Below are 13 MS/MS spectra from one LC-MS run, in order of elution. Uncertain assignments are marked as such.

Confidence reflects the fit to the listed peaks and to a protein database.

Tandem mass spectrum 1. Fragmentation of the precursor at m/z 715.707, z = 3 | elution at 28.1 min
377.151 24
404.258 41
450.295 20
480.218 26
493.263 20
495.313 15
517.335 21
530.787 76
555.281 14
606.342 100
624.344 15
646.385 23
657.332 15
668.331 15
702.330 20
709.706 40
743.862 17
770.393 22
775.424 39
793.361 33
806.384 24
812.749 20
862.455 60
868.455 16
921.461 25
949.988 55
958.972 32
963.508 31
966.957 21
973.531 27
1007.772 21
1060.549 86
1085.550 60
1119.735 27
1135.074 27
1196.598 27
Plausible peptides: {"LVQHQPTQH(ox)PTSEELSIGK": "tentative", "LVQHQP(ox)TQHPTSEELSIGK": "doubtful"}
The site of the modification is ambiguous.
Precursor neutral mass: 2144.099 Da
Fragment assignments for the leading candidate:
y4: 404.258
y5: 517.335
y10²⁺: 530.787
b5: 606.342
y6: 646.385
precursor-H2O³⁺: 709.706
y14²⁺: 770.393
y7: 775.424
b14-NH3²⁺: 806.384
y8: 862.455
y9: 963.508
y17²⁺: 966.957
y10: 1060.549
b9: 1085.550
y11-NH3: 1196.598

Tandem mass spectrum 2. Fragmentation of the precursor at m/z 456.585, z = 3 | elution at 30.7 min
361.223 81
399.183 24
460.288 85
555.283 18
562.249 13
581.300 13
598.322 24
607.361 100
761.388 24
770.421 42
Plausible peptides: {"AKPDSVYFVVSR": "fairly confident"}
Precursor neutral mass: 1366.733 Da
Fragment assignments:
y3: 361.223
y4: 460.288
b6-NH3: 581.300
b6: 598.322
y5: 607.361
b7: 761.388
y6: 770.421

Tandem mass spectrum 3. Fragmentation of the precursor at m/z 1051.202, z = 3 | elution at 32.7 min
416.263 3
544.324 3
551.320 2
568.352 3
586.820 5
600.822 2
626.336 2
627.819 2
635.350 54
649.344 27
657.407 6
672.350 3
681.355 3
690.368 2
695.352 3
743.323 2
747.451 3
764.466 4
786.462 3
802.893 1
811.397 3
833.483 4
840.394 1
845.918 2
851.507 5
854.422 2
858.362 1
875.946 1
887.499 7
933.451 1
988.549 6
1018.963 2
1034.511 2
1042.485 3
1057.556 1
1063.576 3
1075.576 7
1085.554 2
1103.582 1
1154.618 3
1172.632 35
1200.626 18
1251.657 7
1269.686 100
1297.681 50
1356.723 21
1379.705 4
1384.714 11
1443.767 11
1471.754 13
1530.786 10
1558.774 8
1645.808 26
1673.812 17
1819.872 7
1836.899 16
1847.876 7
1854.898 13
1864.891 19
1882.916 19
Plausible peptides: {"QLKPTPVSPDGSTAVDSSS(fo)PPSTTELQIQR": "doubtful", "QLKPTPVSPDGSTAVDSS(fo)SPPSTTELQIQR": "doubtful", "QLKPTPVSPDGSTAVDS(fo)SSPPSTTELQIQR": "doubtful"}
The site of the modification is ambiguous.
Precursor neutral mass: 3150.584 Da
Fragment assignments for the leading candidate:
y3: 416.263
y4: 544.324
b5-NH3: 551.320
b5: 568.352
y10²⁺: 586.820
y11-H2O²⁺: 626.336
y11²⁺: 635.350
y5: 657.407
b14-H2O²⁺: 681.355
b14²⁺: 690.368
b7-NH3: 747.451
b7: 764.466
y6: 786.462
b8-H2O: 833.483
b8: 851.507
b18-NH3²⁺: 875.946
y7: 887.499
b19-NH3²⁺: 933.451
y8: 988.549
y9-H2O: 1057.556
b10: 1063.576
y9: 1075.576
b11-NH3: 1103.582
y10-H2O: 1154.618
y10: 1172.632
y11-H2O: 1251.657
y11: 1269.686
b14: 1379.705
y12: 1384.714
y13: 1471.754
y14: 1558.774
y15: 1673.812
b19-H2O: 1864.891
b19: 1882.916

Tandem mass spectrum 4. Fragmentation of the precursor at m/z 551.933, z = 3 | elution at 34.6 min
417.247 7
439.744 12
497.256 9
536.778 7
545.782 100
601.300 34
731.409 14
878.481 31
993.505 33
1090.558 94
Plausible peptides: {"DGVYEPDFEK(cam)LER": "doubtful"}
Precursor neutral mass: 1652.777 Da
Fragment assignments:
y3: 417.247
y6²⁺: 439.744
y7²⁺: 497.256
y8-H2O²⁺: 536.778
y8²⁺: 545.782
y9-H2O²⁺: 601.300
y5: 731.409
y6: 878.481
y7: 993.505
y8: 1090.558

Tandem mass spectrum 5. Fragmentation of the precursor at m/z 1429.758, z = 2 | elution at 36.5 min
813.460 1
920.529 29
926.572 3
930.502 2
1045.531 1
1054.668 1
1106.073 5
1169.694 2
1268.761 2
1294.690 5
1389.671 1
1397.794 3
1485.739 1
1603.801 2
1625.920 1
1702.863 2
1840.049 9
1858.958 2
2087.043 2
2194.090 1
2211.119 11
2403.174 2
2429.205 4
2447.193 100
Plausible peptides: {"AVLKGTSDVEGVVTLTQDDSGPTTVNVR": "fairly confident"}
Precursor neutral mass: 2857.501 Da
Fragment assignments:
y9: 930.502
y10: 1045.531
y13: 1389.671
y15: 1603.801
y16: 1702.863
y18: 1858.958
y24-H2O: 2429.205
y24: 2447.193

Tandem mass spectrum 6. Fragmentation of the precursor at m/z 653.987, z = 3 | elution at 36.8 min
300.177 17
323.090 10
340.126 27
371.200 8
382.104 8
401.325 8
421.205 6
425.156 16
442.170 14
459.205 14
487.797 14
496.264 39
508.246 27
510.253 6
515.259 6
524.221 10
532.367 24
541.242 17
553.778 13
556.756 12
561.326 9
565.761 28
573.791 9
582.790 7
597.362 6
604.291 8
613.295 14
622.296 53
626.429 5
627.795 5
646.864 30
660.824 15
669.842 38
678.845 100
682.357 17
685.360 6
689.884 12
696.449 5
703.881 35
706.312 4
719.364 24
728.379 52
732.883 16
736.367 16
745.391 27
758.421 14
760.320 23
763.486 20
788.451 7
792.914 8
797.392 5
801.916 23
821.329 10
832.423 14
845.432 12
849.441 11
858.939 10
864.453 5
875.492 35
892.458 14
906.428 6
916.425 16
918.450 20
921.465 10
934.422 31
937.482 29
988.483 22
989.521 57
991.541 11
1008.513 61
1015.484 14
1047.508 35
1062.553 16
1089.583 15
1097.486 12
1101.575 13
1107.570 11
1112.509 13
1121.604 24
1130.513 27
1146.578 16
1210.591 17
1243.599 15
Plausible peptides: {"ENNFVILDVRPEAEYK, carrying an aluminium ion in place of three protons (+23.958 Da) at an undetermined site": "fairly confident"}
Protein match: Rhodanese-like domain-containing protein 14, chloroplastic (At4g27700, Q94A65)
Precursor neutral mass: 1958.939 Da
Fragment assignments:
b3-H2O: 340.126
y8²⁺: 508.246
y9-H2O²⁺: 556.756
y9²⁺: 565.761
y10-H2O²⁺: 613.295
y10²⁺: 622.296
y11-H2O²⁺: 669.842
y11²⁺: 678.845
y12²⁺: 728.379
y6: 760.320
y13-H2O²⁺: 792.914
y13²⁺: 801.916
y14²⁺: 858.939
y7: 916.425
y8: 1015.484
y9-H2O: 1112.509
y9: 1130.513
y10: 1243.599

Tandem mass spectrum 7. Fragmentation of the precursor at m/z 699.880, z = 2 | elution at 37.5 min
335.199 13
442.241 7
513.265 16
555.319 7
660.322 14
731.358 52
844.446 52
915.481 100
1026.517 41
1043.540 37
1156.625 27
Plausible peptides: {"LEIQAIAD(-h2o)DITSK": "tentative", "LEIQAIADD(-h2o)ITSK": "tentative", "LEIQAIADDITS(-h2o)K": "doubtful"}
The site of the modification is ambiguous.
Protein match: Cytochrome b6 (petB, P56773)
Precursor neutral mass: 1397.745 Da
Fragment assignments for the leading candidate:
y10-H2O²⁺: 513.265
b5: 555.319
y6: 660.322
y7: 731.358
y8: 844.446
y9: 915.481
y10-NH3: 1026.517
y10: 1043.540
y11: 1156.625

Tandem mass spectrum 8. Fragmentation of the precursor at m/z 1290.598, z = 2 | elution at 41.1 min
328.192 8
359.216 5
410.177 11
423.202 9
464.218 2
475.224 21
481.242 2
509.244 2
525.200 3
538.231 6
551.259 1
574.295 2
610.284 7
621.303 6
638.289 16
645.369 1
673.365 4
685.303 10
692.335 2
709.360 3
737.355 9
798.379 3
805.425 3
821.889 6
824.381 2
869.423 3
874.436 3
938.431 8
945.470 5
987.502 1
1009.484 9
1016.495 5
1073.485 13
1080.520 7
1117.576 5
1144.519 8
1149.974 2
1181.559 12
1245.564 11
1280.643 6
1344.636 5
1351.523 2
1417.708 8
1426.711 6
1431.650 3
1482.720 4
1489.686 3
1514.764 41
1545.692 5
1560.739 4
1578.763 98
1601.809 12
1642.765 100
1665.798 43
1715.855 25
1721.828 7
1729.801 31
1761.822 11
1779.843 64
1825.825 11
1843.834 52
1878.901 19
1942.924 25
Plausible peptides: {"DIVM(ox)YVNSPGGSVTAGM(diox)AIFDTMR": "tentative", "DIVM(ox)YVNSPGGSVTAGMAIFDTM(diox)R": "doubtful"}
The site of the modification is ambiguous.
Precursor neutral mass: 2579.181 Da
Fragment assignments for the leading candidate:
b3: 328.192
int VM(ox)Y: 410.177
int YVNS: 464.218
b4: 475.224
int VM(ox)YV: 509.244
b5: 638.289
a6: 709.360
b6: 737.355
y16²⁺: 821.889
b8-CH4SO: 874.436
b8: 938.431
y9: 1073.485
y10: 1144.519
y11: 1245.564
y12: 1344.636
y13: 1431.650
b15-H2O: 1489.686
y15: 1545.692
y16: 1642.765
y17: 1729.801
y18-H2O: 1825.825
y18: 1843.834
y19: 1942.924

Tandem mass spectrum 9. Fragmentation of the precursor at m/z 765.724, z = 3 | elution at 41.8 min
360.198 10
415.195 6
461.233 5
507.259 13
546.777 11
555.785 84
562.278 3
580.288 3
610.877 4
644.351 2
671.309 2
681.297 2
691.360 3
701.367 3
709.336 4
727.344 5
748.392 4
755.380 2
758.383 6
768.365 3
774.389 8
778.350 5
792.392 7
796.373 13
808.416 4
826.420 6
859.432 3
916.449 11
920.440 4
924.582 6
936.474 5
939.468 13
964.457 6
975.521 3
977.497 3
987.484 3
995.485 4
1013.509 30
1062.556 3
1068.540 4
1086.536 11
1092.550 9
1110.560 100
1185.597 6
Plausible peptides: {"M(ox)LVPYATFFVPPGTGGGGGGTPAK": "fairly confident"}
Precursor neutral mass: 2294.150 Da
Fragment assignments:
b3: 360.198
y13²⁺: 507.259
y14-H2O²⁺: 546.777
y14²⁺: 555.785
y8: 644.351
b6: 691.360
y9: 701.367
int PYATFF: 727.344
y10: 758.383
b7-H2O: 774.389
b7: 792.392
y11: 859.432
y12: 916.449
b8: 939.468
y13-H2O: 995.485
y13: 1013.509
b9-H2O: 1068.540
b9: 1086.536
y14-H2O: 1092.550
y14: 1110.560
b10: 1185.597

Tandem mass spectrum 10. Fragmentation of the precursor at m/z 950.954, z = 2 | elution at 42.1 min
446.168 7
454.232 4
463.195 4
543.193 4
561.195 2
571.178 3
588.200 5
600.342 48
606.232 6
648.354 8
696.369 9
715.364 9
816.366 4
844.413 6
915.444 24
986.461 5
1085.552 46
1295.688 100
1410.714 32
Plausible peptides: {"GDNGFDPLGLAEDPENLK": "fairly confident"}
Protein match: Chlorophyll a-b binding protein 4, chloroplastic (LHCA4, P27521)
Precursor neutral mass: 1899.893 Da
Fragment assignments:
int PENL: 454.232
y5: 600.342
y12²⁺: 648.354
y6: 715.364
y7: 844.413
y8: 915.444
b10: 986.461
y10: 1085.552
y12: 1295.688
y13: 1410.714

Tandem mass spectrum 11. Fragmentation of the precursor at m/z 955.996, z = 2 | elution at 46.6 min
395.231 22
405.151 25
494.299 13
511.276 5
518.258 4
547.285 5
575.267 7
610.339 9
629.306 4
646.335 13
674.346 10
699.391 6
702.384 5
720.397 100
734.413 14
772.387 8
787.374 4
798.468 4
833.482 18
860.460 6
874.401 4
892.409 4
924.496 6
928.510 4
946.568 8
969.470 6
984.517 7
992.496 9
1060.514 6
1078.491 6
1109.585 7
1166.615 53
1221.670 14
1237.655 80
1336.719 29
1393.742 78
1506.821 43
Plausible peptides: {"WAM(ox)LGVAGM(diox)LLPEVFTK": "tentative", "W(ox)AMLGVAGM(diox)LLPEVFTK": "doubtful"}
The site of the modification is ambiguous.
Protein match: Chlorophyll a-b binding protein 4, chloroplastic (LHCA4, P27521)
Precursor neutral mass: 1909.977 Da
Fragment assignments for the leading candidate:
y3: 395.231
y4: 494.299
b5: 575.267
b6-CH4SO: 610.339
b6: 674.346
y6-H2O: 702.384
y6: 720.397
y7: 833.482
y8: 946.568
b10-H2O: 1060.514
y9: 1109.585
y10: 1166.615
y11: 1237.655
y12: 1336.719
y13: 1393.742
y14: 1506.821

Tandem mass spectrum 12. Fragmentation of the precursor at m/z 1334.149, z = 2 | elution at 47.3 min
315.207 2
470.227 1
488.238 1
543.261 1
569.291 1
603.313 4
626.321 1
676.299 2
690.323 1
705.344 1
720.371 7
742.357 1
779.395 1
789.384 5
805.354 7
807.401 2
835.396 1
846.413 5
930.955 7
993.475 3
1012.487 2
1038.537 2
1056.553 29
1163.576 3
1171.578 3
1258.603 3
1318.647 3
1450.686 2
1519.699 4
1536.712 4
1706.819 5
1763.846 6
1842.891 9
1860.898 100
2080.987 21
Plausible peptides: {"LTGTDVGYPGGLW(diox)FDPLGWGSGSPAK": "fairly confident"}
Precursor neutral mass: 2666.283 Da
Fragment assignments:
y3: 315.207
b5-H2O: 470.227
b5: 488.238
int PGGLW(diox): 543.261
b6-H2O: 569.291
y7: 603.313
b7-H2O: 626.321
int PGGLW(diox)F: 690.323
y9: 846.413
y18²⁺: 930.955
y19²⁺: 1012.487
y11-H2O: 1038.537
y11: 1056.553
y12: 1171.578
y13: 1318.647
y14-NH3: 1519.699
y14: 1536.712
y16: 1706.819
y17: 1763.846
y18-H2O: 1842.891
y18: 1860.898
y20: 2080.987

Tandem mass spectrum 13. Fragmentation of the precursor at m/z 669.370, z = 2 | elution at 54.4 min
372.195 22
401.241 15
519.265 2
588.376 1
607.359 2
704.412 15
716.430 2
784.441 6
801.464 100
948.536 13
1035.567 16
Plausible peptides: unidentified
Precursor neutral mass: 1336.725 Da

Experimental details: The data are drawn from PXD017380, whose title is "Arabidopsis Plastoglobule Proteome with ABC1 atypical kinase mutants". The sample was taken from Arabidopsis thaliana. Recorded for this sample: strain: Col-0; time: 2.5 weeks growth; medium: soil, 16 hour photoperiod. Protein digestion was performed with trypsin. The instrument was Q Exactive.